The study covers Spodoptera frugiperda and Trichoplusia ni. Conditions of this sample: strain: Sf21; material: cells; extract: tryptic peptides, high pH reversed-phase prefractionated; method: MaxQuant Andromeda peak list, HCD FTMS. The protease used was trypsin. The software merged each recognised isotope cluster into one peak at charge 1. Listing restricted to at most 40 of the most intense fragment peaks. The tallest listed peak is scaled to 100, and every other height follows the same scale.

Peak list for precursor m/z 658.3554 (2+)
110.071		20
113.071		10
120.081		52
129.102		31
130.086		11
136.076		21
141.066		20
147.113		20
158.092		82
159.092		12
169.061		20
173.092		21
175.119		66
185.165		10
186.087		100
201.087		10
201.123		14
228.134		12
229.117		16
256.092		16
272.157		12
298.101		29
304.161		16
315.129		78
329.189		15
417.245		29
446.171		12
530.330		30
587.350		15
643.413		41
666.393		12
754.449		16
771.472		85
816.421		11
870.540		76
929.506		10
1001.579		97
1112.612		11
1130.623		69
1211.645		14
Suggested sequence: NAEMVQLLLER
P(correct): 99%
Modified residues: none
Calculated monoisotopic mass: 1314.6966 Da
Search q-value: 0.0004
Measured neutral mass: 1314.696 Da
Order taken from the database: N1-A2
Peak annotations: b2 at 186.087 | y8 at 1001.579 | y6 at 771.472 | a2 at 158.092 | b3 at 315.129 | y7 at 870.540 | y9 at 1130.623 | y1 at 175.119 | y5 at 643.413 | y4 at 530.330 | b3-NH3 at 298.101 | y3 at 417.245 | AE-CO internal at 173.092 | b2-NH3 at 169.061 | y2 at 304.161 | y6-NH3 at 754.449 | b4 at 446.171 | VQ internal at 228.134 | y9-H2O at 1112.612 | AE internal at 201.087